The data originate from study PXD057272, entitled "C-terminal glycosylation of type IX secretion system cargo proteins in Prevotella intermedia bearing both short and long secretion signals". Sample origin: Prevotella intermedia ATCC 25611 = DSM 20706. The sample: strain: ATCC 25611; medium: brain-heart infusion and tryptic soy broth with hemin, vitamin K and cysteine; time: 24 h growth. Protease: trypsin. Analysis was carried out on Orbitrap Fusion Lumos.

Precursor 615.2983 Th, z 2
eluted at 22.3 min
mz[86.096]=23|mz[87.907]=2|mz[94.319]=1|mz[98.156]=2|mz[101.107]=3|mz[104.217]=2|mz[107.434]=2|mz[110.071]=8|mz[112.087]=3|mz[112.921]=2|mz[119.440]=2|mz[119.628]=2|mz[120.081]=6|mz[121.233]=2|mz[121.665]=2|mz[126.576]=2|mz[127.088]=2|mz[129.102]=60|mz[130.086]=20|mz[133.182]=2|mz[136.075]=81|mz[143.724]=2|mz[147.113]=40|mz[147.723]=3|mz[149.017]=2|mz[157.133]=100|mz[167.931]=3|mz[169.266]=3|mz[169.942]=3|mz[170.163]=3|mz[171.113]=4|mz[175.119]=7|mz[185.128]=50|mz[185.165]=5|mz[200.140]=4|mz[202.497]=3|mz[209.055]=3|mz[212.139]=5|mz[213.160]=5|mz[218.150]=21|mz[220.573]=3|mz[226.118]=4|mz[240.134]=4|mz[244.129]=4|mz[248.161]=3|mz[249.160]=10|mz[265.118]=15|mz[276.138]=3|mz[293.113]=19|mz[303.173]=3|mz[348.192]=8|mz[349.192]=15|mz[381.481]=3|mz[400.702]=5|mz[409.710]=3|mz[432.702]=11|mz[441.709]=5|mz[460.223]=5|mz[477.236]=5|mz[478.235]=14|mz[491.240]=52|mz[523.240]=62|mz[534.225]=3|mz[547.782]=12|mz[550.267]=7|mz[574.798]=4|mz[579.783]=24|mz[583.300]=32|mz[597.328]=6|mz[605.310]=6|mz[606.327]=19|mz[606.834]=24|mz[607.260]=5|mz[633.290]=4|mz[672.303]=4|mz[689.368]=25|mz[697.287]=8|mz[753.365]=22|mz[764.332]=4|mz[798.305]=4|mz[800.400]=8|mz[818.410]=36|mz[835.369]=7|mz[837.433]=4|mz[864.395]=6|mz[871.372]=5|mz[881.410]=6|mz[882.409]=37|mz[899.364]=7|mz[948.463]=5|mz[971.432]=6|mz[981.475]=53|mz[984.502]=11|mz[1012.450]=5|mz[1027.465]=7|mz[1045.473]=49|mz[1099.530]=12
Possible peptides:
* ALYEM(ox)KEMAK | 99%
Modifications: oxidation on M5
Formula: C53H88N12O17S2
Calculated monoisotopic mass: 1228.5832 Da
Precursor error: -0.9 ppm
Matched intensity: 77%
Cleavages seen: 9 of 9
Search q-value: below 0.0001
Precursor neutral mass: 1228.582 Da
Residues whose order the peaks leave open: none
Peak annotations:
147.11,y1
218.15,y2
349.19,y3
478.24,y4
606.33,y5
753.37,y6
882.41,y7
441.71,y7++
1045.47,y8
523.24,y8++
579.78,y9++
185.13,b2
348.19,b3
477.24,b4
881.41,b7
1012.45,b8
129.10,y1-H2O
130.09,y1-NH3
200.14,y2-H2O
460.22,y4-H2O
689.37,y6-CH4SO
818.41,y7-CH4SO
409.71,y7-CH4SO++
981.48,y8-CH4SO
1027.47,y8-H2O
491.24,y8-CH4SO++
547.78,y9-CH4SO++
157.13,a2
583.30,precursor-CH4SO++
265.12,int YE-CO
276.14,int M(ox)K
293.11,int YE
534.23,int EM(ox)KE
86.10,immonium L/I
101.11,immonium K
136.08,immonium Y